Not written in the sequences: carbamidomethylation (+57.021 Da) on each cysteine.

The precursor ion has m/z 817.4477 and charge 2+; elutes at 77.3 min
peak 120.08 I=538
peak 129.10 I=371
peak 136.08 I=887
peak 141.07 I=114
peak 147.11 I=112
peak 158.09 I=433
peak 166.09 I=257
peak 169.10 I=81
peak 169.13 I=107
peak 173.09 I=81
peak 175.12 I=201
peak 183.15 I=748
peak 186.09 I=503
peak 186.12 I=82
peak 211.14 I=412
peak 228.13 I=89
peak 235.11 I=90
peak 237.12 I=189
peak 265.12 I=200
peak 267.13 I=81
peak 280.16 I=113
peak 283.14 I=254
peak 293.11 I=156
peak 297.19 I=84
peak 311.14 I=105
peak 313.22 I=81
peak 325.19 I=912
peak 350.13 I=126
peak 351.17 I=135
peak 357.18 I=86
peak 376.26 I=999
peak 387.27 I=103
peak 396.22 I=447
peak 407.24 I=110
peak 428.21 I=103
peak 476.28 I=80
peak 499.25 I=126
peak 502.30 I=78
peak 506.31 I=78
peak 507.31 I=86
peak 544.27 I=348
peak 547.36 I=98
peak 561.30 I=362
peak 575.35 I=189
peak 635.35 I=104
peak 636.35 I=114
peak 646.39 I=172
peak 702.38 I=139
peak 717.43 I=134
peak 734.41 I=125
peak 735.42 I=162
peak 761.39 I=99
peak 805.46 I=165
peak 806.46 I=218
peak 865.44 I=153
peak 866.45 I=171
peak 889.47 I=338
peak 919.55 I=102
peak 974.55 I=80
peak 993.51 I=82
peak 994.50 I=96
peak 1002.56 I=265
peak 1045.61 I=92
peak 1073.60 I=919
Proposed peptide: KLAYVAAGDLAPINAF (prob. 0.99)
Modified residues: none
Cleavages seen: 11 of 15
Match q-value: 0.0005
Protein match: Ubiquitin-like modifier-activating enzyme 1 (Uba1, Q02053)
Location: 385-400
Organism: Mus musculus
Observed mass: 1632.881 Da
Fragment annotation: 1073.60 -> b11; 325.19 -> internal PIN; 136.08 -> imm. Y; 120.08 -> imm. F; 396.22 -> internal APIN; 561.30 -> y5; 544.27 -> y5-NH3; 889.47 -> b9; 1002.56 -> b10; 166.09 -> y1; 575.35 -> b5; 237.12 -> y2; 646.39 -> b6; 351.17 -> y3; 717.43 -> b7; 547.36 -> a5; 357.18 -> internal AGDL; 313.22 -> b3; 476.28 -> b4

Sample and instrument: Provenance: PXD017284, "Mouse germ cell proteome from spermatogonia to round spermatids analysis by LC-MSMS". Organism: Mus musculus. Experimental condition: material: male germ cells; fraction: fraction 4. Digest: trypsin. These are HCD spectra acquired on Q Exactive HF.